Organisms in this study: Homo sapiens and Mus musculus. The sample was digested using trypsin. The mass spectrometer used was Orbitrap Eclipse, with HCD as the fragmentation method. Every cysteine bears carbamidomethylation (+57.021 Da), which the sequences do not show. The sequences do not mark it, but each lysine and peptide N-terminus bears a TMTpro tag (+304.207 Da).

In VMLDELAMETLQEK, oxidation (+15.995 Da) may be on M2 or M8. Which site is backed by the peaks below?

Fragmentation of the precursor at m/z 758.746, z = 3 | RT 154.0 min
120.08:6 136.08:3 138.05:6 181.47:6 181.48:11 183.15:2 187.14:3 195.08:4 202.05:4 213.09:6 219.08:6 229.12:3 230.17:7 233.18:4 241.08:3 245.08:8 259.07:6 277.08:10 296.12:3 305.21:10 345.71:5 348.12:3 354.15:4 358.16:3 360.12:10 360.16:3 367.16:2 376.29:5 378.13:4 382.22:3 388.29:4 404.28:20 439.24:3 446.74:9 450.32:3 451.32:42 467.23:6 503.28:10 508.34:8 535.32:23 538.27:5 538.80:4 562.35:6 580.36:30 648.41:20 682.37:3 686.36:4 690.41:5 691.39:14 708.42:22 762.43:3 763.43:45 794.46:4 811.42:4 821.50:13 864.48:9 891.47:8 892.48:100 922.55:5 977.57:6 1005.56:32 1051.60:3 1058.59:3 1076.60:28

M8 accounts for b4 at 763.43, b5 at 892.48 and b6 at 1005.56, which M2 cannot do. VMLDELAM[Oxidation]ETLQEK, modified at M8.

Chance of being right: 0.99
Fragment annotation:
* 219.08 = int AM[Oxidation]
* 229.12 = int LD
* 245.08 = int DE
* 259.07 = int M[Oxidation]E-H2O
* 277.08 = int M[Oxidation]E
* 305.21 = cleaved tag
* 345.71 = y3-H2O²⁺
* 348.12 = int AM[Oxidation]E
* 358.16 = int LDE
* 360.12 = int M[Oxidation]ET-H2O
* 360.16 = int MLD
* 376.29 = a1
* 378.13 = int M[Oxidation]ET
* 404.28 = b1
* 451.32 = y1
* 535.32 = b2
* 562.35 = y2-H2O
* 580.36 = y2
* 648.41 = b3
* 690.41 = y3-H2O
* 691.39 = y3-NH3
* 708.42 = y3
* 763.43 = b4
* 821.50 = y4
* 864.48 = a5
* 892.48 = b5
* 922.55 = y5
* 977.57 = a6
* 1005.56 = b6
* 1051.60 = y6
* 1058.59 = b7-H2O
* 1076.60 = b7